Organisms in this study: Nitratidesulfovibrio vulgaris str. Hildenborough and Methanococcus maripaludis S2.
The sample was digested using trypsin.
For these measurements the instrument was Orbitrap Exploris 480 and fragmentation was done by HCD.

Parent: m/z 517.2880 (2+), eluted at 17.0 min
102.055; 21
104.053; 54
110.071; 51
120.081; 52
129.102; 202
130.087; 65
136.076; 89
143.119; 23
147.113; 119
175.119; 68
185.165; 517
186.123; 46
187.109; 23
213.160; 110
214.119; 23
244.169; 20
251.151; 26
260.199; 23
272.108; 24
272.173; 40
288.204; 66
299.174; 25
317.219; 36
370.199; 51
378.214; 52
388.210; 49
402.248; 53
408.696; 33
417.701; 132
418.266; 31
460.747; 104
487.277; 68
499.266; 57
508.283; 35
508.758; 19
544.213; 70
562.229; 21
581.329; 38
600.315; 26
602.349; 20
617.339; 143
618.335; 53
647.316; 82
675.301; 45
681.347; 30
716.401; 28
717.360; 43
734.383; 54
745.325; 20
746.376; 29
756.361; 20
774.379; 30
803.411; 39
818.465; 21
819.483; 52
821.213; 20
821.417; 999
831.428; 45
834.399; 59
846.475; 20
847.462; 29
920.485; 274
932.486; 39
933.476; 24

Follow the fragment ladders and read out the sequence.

The 2+ precursor ion, m/z 517.2880, has neutral mass 1032.561 Da.

y ions read from the C-terminal end; the starting point is water plus a proton (19.018):
y1 147.113: +128.095 = K
y2 260.199: +113.086 = L/I
y3 317.219: +57.020 = G
y4 418.266: +101.047 = T
y5 581.329: +163.063 = Y
y6 734.383: +153.054 = H(+15.99)
y7 821.417: +87.034 = S
y8 920.485: +99.068 = V
Intact peptide (MH+) less the final y ion: 113.08 = L/I

b ladder (N-terminus first), start = proton (1.007):
b2 213.160: +212.153 = tentatively L/I + V, order unknown
b 717.360: +504.200 = residues left unassigned
b 774.379: +57.019 = G
From: last b ion; to: whole peptide (MH+ - H2O); difference: 241.18 = tentatively K + L/I, order unknown

The peptide LVSH(+15.99)YTGIK is the match, with a theoretical mass of 1032.560 Da. The masses do not tell L from I, so that choice is not read from the ladders.

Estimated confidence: probable
Annotation: 110.071 = imm(H) | 129.102 = y(1)-H2O | 130.087 = y(1)-NH3 | 136.076 = imm(Y) | 147.113 = y(1) | 185.165 = a(2) | 187.109 = internal VS | 213.160 = b(2) | 260.199 = y(2) | 317.219 = y(3) | 418.266 = y(4) | 460.747 = y(8)++ | 508.283 = p-H2O++ | 581.329 = y(5) | 717.360 = b(6) | 734.383 = y(6) | 756.361 = b(7)-H2O | 774.379 = b(7) | 803.411 = y(7)-H2O | 821.417 = y(7) | 920.485 = y(8)